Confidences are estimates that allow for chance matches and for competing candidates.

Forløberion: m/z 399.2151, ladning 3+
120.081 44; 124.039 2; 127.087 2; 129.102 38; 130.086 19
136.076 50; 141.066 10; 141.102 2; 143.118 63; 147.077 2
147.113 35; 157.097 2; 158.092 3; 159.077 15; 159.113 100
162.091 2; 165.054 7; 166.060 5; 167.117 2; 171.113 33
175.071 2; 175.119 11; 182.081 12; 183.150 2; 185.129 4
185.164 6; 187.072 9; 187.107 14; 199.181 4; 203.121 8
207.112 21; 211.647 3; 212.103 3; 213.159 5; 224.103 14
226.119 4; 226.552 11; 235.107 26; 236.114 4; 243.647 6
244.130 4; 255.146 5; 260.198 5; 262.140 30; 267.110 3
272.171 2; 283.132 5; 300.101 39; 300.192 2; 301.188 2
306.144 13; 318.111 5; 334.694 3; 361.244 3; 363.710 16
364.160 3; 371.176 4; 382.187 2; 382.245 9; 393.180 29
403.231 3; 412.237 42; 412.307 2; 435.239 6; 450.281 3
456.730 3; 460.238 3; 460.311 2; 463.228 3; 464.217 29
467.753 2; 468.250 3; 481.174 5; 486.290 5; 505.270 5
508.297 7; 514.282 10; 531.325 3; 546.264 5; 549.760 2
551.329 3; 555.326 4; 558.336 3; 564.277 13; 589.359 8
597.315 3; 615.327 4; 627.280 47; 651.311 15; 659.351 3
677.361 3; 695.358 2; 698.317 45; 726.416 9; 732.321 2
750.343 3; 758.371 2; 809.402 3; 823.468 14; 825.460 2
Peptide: SVGEPHEVTLK - very high, 99%
PTMs: none
Elemental formula: C52H86N14O18
Precursor error: -0.8 ppm
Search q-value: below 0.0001
From protein: Queuine tRNA-ribosyltransferase (tgt, H9UDC0)
Protein positions: 218-228
Organism: Fervidobacterium pennivorans
Specificity: one end was not made by the enzyme
Order not fixed by the main ion series: S1-V2
Annotation: a2 (159.113) | y7++ (412.237) | y1-H2O (129.102) | y1 (147.113) | y1-NH3 (130.086) | y6++ (363.710) | y7 (823.468) | b2 (187.107) | PHEVT internal (564.277) | y6 (726.416) | y5 (589.359) | y9++ (505.270) | y2 (260.198) | b3 (244.130) | b3-H2O (226.119) | y7-H2O++ (403.231) | PHEVTL internal (677.361) | EPH internal (364.160) | y8-NH3++ (468.250) | y3 (361.244) | PHEV internal (463.228) | y4 (460.311) | y8-H2O++ (467.753)

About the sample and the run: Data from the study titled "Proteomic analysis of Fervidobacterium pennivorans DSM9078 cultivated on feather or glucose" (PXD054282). Origin (species): Fervidobacterium pennivorans DSM 9078. Recorded for this sample: strain: DSM 9078; genome: CP003260. Enzymatic digestion was performed using trypsin. What were the spectra measured on? Orbitrap Exploris 480.